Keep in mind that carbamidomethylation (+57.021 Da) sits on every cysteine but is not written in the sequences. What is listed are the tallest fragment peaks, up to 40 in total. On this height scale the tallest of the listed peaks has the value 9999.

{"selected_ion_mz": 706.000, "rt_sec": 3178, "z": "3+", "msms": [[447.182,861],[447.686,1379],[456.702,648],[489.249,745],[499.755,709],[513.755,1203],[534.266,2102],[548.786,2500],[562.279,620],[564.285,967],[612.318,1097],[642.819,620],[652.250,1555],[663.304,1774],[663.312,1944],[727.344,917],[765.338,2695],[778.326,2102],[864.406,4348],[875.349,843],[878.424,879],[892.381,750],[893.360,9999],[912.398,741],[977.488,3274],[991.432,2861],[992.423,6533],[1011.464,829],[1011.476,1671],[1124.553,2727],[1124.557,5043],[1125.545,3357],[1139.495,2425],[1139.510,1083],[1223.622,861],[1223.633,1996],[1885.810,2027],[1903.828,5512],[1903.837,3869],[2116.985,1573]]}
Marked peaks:
y8(2+) 447.182
b8(2+) 489.249
y5 534.266
b10(2+) 612.318
int(PHQCE) 652.250
y6 663.304
b12(2+) 727.344
int(PHQCEL) 765.338
y7 778.326
b7 864.406
y8-H2O 875.349
y8 893.360
b8 977.488
y9 992.423
b9 1124.557
y10 1139.495
b10 1223.622
y16-H2O 1885.810
y16 1903.828
Candidates, best first:
* VIPHQCELFVN(deam)DESGTNR (fairly high, 90%)
Backbone bonds with an ion: 8 of 17
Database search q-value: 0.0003
From protein: Uncharacterized protein (A0A6M4B9Q4)
Precursor neutral mass: 2114.978 Da

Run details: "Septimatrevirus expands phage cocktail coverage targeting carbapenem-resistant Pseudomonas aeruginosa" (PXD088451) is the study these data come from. Proteins extracted in SDT buffer at 95°C, FASP digestion with trypsin, peptides extracted with formic acid/acetonitrile into PEG-preloaded vials; nanoLC (RSLC, 2-column, 108 min) DDA on timsTOF HT. Protease: trypsin. The instrument used was timsTOF HT.